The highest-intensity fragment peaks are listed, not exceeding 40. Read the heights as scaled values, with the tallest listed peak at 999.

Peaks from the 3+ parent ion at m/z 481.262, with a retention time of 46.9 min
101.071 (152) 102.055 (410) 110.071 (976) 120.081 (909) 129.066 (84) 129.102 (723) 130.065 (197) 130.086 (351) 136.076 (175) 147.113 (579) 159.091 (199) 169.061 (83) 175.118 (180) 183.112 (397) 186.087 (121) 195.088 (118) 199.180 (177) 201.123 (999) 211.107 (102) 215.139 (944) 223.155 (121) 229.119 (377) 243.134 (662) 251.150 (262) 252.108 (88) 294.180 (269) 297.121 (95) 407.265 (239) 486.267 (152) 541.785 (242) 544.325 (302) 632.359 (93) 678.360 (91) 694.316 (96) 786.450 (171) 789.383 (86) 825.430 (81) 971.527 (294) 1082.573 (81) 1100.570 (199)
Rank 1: IEVEGQELHLFK (0.99)
Modified residues: none | Monoisotopic mass: 1440.7613 Da | Cleavages seen: 8 of 11 | Organism: Diaphorina citri | Order not shown by the fragments: I1-E2, G5-Q6, E7-L8
Assignments: 101.07 Q immonium, 102.06 E immonium, 110.07 H immonium, 120.08 F immonium, 129.10 y1-H2O, 130.09 y1-NH3, 147.11 y1, 186.09 int. GQ, 201.12 int. EV-CO, 211.11 int. EV-H2O, 215.14 a2, 223.16 int. LH-CO, 229.12 int. EV, 243.13 b2, 251.15 int. LH, 294.18 y2, 407.27 y3, 486.27 y8^2, 541.79 y9-H2O^2, 544.33 y4, 786.45 y6, 971.53 y8, 1100.57 y9

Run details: The biological material was derived from Diaphorina citri. Protease for the digest: trypsin. Measurements were performed with Q Exactive as the instrument.